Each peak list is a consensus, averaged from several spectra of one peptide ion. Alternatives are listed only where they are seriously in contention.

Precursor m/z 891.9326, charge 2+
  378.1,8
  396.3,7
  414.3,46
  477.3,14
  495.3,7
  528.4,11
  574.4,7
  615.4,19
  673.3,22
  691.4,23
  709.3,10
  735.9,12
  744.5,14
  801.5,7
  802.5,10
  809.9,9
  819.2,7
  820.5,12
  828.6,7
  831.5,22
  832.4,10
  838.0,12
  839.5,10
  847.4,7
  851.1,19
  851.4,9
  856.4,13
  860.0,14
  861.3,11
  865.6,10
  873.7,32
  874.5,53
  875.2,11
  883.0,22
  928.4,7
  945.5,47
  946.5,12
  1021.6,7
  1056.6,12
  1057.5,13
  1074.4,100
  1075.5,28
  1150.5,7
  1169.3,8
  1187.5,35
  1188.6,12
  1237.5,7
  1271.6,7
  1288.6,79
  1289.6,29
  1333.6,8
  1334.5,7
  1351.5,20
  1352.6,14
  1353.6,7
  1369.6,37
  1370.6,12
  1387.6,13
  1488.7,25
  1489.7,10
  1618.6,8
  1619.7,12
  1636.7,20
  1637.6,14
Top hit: FM[Oxidation]TVTIENSESNPAVK (prob. 99%)
Elemental formula: C76H123N19O28S
Theoretical neutral mass: 1781.8506 Da
From protein: Chromatin structure-remodeling complex subunit rsc9 (rsc9, Q9P7W8)
Interpreted peaks:
  378.1,8 "b3-H2O"
  396.3,7 "n/a"
  414.3,46 "y4"
  477.3,14 "b4-H2O"
  495.3,7 "b4"
  528.4,11 "y5"
  574.4,7 "n/a"
  615.4,19 "y6"
  673.3,22 "n/a"
  691.4,23 "b6-H2O"
  709.3,10 "b6"
  735.9,12 "n/a"
  744.5,14 "y7"
  801.5,7 "n/a"
  802.5,10 "n/a"
  809.9,9 "n/a"
  819.2,7 "n/a"
  820.5,12 "b7-H2O"
  828.6,7 "n/a"
  831.5,22 "y8"
  832.4,10 "y8 iso1"
  838.0,12 "n/a"
  839.5,10 "n/a"
  847.4,7 "n/a"
  851.1,19 "n/a"
  851.4,9 "n/a"
  856.4,13 "n/a"
  860.0,14 "n/a"
  861.3,11 "n/a"
  865.6,10 "n/a"
  873.7,32 "n/a"
  874.5,53 "n/a"
  875.2,11 "n/a"
  883.0,22 "precursor-H2O++"
  928.4,7 "y9-NH3"
  945.5,47 "y9"
  946.5,12 "y9 iso1"
  1021.6,7 "b9-H2O"
  1056.6,12 "y10-H2O"
  1057.5,13 "y10-NH3"
  1074.4,100 "y10"
  1075.5,28 "y10 iso1"
  1150.5,7 "b10-H2O"
  1169.3,8 "n/a"
  1187.5,35 "y11"
  1188.6,12 "y11 iso1"
  1237.5,7 "b11-H2O"
  1271.6,7 "y12-NH3"
  1288.6,79 "y12"
  1289.6,29 "y12 iso1"
  1333.6,8 "n/a"
  1334.5,7 "n/a"
  1351.5,20 "b12-H2O"
  1352.6,14 "n/a"
  1353.6,7 "n/a"
  1369.6,37 "b12"
  1370.6,12 "b12 iso1"
  1387.6,13 "y13"
  1488.7,25 "y14"
  1489.7,10 "y14 iso1"
  1618.6,8 "n/a"
  1619.7,12 "b15-NH3"
  1636.7,20 "b15"
  1637.6,14 "b15 iso1"

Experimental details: Species sampled: Schizosaccharomyces pombe. Fragmentation technique: CID. MS2 resolution: low (0.5 m/z tolerance).